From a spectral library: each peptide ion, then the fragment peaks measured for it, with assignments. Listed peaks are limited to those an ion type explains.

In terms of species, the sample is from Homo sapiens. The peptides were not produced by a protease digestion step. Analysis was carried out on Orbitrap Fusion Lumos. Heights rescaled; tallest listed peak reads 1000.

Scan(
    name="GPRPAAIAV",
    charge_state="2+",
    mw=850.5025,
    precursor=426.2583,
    mz_array=[118.086, 127.086, 155.081, 171.112, 189.123, 240.133, 275.658, 311.181, 367.718, 417.253, 522.311, 550.308, 635.397, 663.392, 706.434, 734.430],
    intensity_array=[203, 56, 28, 50, 258, 21, 21, 44, 28, 47, 66, 807, 516, 1000, 305, 508],
    annotation=["y1+", "a2+", "b2+", "y2-H2O+", "y2+", "internal-PAA", "b6++", "b3+", "b8++", "precursor-H2O++", "a6+", "b6+", "a7+", "b7+", "a8+", "b8+"]
)
Chance of being right: 0.99

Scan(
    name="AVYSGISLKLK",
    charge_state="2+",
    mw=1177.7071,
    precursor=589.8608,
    mz_array=[129.102, 136.076, 143.118, 147.112, 171.113, 223.107, 251.101, 260.195, 334.175, 388.290, 393.211, 421.206, 501.371, 554.340, 701.491, 758.511, 845.544, 1008.606, 1178.715],
    intensity_array=[44, 202, 168, 26, 110, 26, 30, 28, 42, 23, 14, 16, 20, 22, 35, 185, 361, 1000, 428],
    annotation=["y1-H2O+", "Imm-Y", "a2+", "y1+", "b2+", "internal-YS-CO", "internal-YS", "y2+", "b3+", "y3+", "a4+", "b4+", "y4+", "y10++", "y6+", "y7+", "y8+", "y9+", "precursor+"]
)
Chance of being right: 0.99

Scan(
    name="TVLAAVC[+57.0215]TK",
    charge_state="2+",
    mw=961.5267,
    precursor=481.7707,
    mz_array=[129.102, 147.113, 157.133, 171.113, 173.128, 185.128, 201.123, 256.165, 314.207, 385.243, 578.296, 649.333, 762.417, 962.532],
    intensity_array=[478, 27, 33, 16, 372, 31, 334, 18, 111, 26, 379, 724, 1000, 423],
    annotation=["y1-H2O+", "y1+", "internal-LA-CO", "internal-AV", "a2+", "internal-LA", "b2+", "internal-LAA", "b3+", "b4+", "y5+", "y6+", "y7+", "precursor+"]
)
Chance of being right: 0.85
Not ruled out: TVLAVAC[+57.0215]TK, 0.05

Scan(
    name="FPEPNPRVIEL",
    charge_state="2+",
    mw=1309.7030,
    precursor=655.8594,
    mz_array=[102.055, 120.081, 132.102, 199.107, 212.103, 217.133, 227.102, 243.133, 245.128, 346.175, 374.170, 585.266, 726.449, 840.492, 937.546, 1022.577, 1048.575, 1050.570, 1066.587, 1145.627, 1151.616, 1163.640, 1179.614, 1310.708],
    intensity_array=[11, 38, 14, 40, 15, 76, 96, 49, 99, 18, 131, 16, 83, 30, 967, 19, 40, 96, 257, 35, 14, 414, 114, 1000],
    annotation=["Imm-E", "Imm-F", "y1+", "internal-PE-CO", "internal-PN", "a2+", "internal-PE", "y2-H2O+", "b2+", "a3+", "b3+", "b5+", "y6+", "y7+", "y8+", "a9+", "y9-H2O+", "b9+", "y9+", "y10-H2O+", "a10+", "y10+", "b10+", "precursor+"]
)
Chance of being right: 0.99

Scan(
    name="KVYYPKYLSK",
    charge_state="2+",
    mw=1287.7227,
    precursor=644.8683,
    mz_array=[129.102, 147.112, 211.143, 226.154, 228.170, 234.144, 347.227, 391.233, 510.290, 531.286, 554.298, 580.818, 589.335, 635.865, 636.359, 717.428, 735.438, 898.499, 1055.590, 1061.565, 1142.621, 1160.628, 1288.727],
    intensity_array=[166, 15, 11, 19, 26, 31, 12, 11, 18, 26, 42, 13, 16, 27, 51, 12, 178, 105, 45, 385, 25, 153, 1000],
    annotation=["y1-H2O+", "y1+", "b2-NH3+", "internal-PK", "b2+", "y2+", "y3+", "b3+", "y4+", "y8++", "b4+", "y9++", "internal-PKYLS", "precursor-H2O++", "precursor-NH3++", "y6-H2O+", "y6+", "y7+", "b8+", "y8+", "b9+", "y9+", "precursor+"]
)
Chance of being right: 0.99

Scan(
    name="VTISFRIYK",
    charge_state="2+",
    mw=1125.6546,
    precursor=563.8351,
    mz_array=[130.086, 136.075, 147.112, 173.128, 183.112, 201.123, 292.164, 296.195, 310.174, 423.258, 554.825, 726.432, 796.434, 813.461, 926.545, 980.545, 1027.594],
    intensity_array=[25, 47, 56, 141, 36, 184, 40, 58, 39, 23, 31, 99, 32, 654, 1000, 79, 704],
    annotation=["y1-NH3+", "Imm-Y", "y1+", "a2+", "b2-H2O+", "b2+", "y2-H2O+", "b3-H2O+", "y2+", "y3+", "precursor-H2O++", "y5+", "y6-NH3+", "y6+", "y7+", "b8+", "y8+"]
)
Chance of being right: 0.99